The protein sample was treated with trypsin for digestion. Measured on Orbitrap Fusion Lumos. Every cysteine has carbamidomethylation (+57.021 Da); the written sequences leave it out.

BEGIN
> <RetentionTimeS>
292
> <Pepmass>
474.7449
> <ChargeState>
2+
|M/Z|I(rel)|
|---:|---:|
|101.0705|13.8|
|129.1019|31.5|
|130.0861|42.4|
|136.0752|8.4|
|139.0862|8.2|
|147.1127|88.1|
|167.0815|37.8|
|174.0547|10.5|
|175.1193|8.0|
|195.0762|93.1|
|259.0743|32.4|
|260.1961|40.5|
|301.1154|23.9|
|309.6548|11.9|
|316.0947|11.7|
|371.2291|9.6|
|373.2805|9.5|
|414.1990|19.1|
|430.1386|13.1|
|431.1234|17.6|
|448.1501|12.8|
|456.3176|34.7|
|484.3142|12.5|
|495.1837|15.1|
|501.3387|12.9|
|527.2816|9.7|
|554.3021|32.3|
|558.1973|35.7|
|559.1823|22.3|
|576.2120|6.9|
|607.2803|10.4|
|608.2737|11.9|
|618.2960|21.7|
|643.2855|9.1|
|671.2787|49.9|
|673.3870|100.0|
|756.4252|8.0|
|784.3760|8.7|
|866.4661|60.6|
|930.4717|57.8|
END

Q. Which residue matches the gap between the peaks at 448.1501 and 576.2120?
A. The two peaks differ by 128.0619; this matches glutamine (Q), residue mass 128.0586.

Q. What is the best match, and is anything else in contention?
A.
1. QM[Oxidation]GDQLIK (confidence 0.99)

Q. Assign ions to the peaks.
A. a1 (101.07), y1-H2O (129.10), y1-NH3 (130.09), y1 (147.11), b2-NH3 (259.07), y2 (260.20), GDQ internal (301.12), b3-NH3 (316.09), y3 (373.28), GDQL internal (414.20), b4-H2O (430.14), b4-NH3 (431.12), b4 (448.15), y4-NH3 (484.31), y4 (501.34), b5-H2O (558.20), b5-NH3 (559.18), b5 (576.21), b6-H2O (671.28), y6 (673.39), y7-CH4SO (756.43)

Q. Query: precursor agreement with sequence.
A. Calculation gives m/z 474.7446, hence an error of +0.7 ppm.

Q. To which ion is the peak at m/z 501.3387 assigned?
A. m/z 501.3387 represents y4, namely the last 4 residues (QLIK), charge 1+.

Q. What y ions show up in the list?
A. y1, y2, y3, y4 and y6.